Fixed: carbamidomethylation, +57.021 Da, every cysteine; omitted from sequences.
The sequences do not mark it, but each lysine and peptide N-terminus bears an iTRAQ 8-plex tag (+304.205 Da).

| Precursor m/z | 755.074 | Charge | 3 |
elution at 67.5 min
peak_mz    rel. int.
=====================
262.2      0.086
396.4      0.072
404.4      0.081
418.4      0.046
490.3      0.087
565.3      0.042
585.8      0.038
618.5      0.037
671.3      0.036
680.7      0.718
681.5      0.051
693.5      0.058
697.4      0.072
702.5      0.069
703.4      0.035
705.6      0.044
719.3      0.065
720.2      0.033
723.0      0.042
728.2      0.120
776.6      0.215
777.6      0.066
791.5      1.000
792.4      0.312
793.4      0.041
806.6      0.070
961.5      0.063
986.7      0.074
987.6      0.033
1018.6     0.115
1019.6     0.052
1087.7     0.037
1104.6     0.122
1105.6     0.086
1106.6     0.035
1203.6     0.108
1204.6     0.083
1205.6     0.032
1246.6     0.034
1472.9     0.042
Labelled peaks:
  262.2 y2 +SR
  565.3 y5 +STD
  791.5 y7 +PE
  396.4 y7 2+
  961.5 y9 +GL
  418.4 b1 +L
  618.5 b3 +SL
  705.6 b4 +S
  776.6 b5 +A
  986.7 b7 +PL
  1087.7 b8 +T
  680.7 b11 2+ +TNG
  1472.9 b12 +L
  728.2 b12-H2O 2+
  777.6 b5 M+1
  792.4 y7 M+1
  987.6 b7 M+1
Likeliest peptide: LSLSAPLTTNGLPESTDSR
Probability correct: 0.99
Mods: only the fixed ones
Elemental formula: C89[13C]7H163N26[15N]O35
Cleavages seen: 11 of 18
Protein match: Protein phosphatase 4, regulatory subunit 2 (Ppp4r2, D4A8H5)
Order not fixed by the main ion series: S2-L3, P6-L7, T9-N10, P13-E14, S15-D17, S18-R19

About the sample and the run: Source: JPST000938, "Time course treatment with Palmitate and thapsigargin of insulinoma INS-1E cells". The sample was sourced from Rattus rattus. Experimental condition: material: INS-1E insulinoma cells; strain: INS-1E. Cleavage enzyme: trypsin. MS2 spectra: CID, acquired on LTQ Orbitrap Velos. Fragment tolerance: 0.5 m/z.